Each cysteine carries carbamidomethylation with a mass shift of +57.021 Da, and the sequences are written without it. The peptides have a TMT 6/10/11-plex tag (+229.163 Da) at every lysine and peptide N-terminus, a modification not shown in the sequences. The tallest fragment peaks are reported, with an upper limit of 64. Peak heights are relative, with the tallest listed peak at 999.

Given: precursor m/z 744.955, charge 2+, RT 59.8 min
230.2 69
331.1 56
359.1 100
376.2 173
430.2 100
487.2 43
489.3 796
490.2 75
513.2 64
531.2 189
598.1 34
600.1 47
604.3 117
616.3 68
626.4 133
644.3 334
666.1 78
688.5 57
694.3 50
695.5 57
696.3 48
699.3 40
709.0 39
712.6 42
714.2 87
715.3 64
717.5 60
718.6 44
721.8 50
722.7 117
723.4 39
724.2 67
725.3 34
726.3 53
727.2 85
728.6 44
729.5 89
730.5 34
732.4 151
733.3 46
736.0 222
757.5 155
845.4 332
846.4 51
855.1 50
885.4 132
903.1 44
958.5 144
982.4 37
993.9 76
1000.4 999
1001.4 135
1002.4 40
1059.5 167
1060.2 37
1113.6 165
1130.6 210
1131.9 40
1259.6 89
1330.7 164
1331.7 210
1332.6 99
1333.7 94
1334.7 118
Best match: EATIIQDLK
Chance of being right: 99%
Modified residues: only the fixed ones; Theoretical neutral mass: 1487.8965 Da; Matched intensity: 67%; Backbone bonds with an ion: 8 of 8; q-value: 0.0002
Assigned peaks: 331.1 (a1); 359.1 (b1); 376.2 (y1); 430.2 (b2); 489.3 (y2); 490.2 (y2 13C); 513.2 (b3-H2O); 531.2 (b3); 604.3 (y3); 616.3 (a4); 626.4 (b4-H2O); 644.3 (b4); 732.4 (y4); 733.3 (y4 13C); 736.0 (precursor-H2O 2+); 757.5 (b5); 845.4 (y5); 846.4 (y5 13C); 885.4 (b6); 958.5 (y6); 982.4 (b7-H2O); 1000.4 (b7); 1001.4 (b7 13C); 1059.5 (y7); 1113.6 (b8); 1130.6 (y8)

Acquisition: The sample material stems from Sus scrofa domesticus. The sample: material: lung tissue; tmt mix: control and hydrogen sulfide inhalation lung samples; fraction: fraction 4. The proteins underwent trypsin digestion. Instrument: Orbitrap Fusion Lumos; fragmentation: CID. Fragment tolerance: 0.5 m/z.